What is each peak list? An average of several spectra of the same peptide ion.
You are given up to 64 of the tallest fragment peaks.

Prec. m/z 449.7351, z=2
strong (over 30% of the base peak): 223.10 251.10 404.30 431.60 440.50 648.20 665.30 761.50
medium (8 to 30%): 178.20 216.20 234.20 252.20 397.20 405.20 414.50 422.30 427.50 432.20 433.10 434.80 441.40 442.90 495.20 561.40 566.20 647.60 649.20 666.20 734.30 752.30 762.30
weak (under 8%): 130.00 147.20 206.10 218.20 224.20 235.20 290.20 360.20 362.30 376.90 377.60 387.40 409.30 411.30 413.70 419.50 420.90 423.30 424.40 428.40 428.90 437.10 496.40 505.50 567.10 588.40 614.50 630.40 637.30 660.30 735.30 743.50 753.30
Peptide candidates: {"HIEDAVSK": "99%"}
Modifications: none
Calculated monoisotopic mass: 897.4556 Da
Protein: Succinate-semialdehyde dehydrogenase [NADP(+)] 2 (ssd2, Q9UTM8)
Position in protein: 352-359
Protein's organism: Schizosaccharomyces pombe
Labelled peaks:
| m/z | ion |
|---|---|
| 440.50 | precursor-H2O++ |
| 648.20 | y6 |
| 251.10 | b2 |
| 404.30 | y4 |
| 223.10 | a2 |
| 761.50 | y7 |
| 665.30 | b6 |
| 649.20 | y6 isotope |
| 495.20 | b4 |
| 234.20 | y2 |
| 666.20 | b6 isotope |
| 405.20 | y4 isotope |
| 752.30 | b7 |
| 566.20 | b5 |
| 734.30 | b7-H2O |
| 216.20 | y2-H2O |
| 362.30 | b3-H2O |
| 496.40 | b4 isotope |
| 753.30 | b7 isotope |
| 637.30 | a6 |
| 735.30 | b7-H2O isotope |
| 147.20 | y1 |
| 567.10 | b5 isotope |
| 130.00 | y1-NH3 |

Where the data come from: Taxonomy: Schizosaccharomyces pombe. The spectra were recorded with CID fragmentation. Fragment tolerance: 0.5 m/z.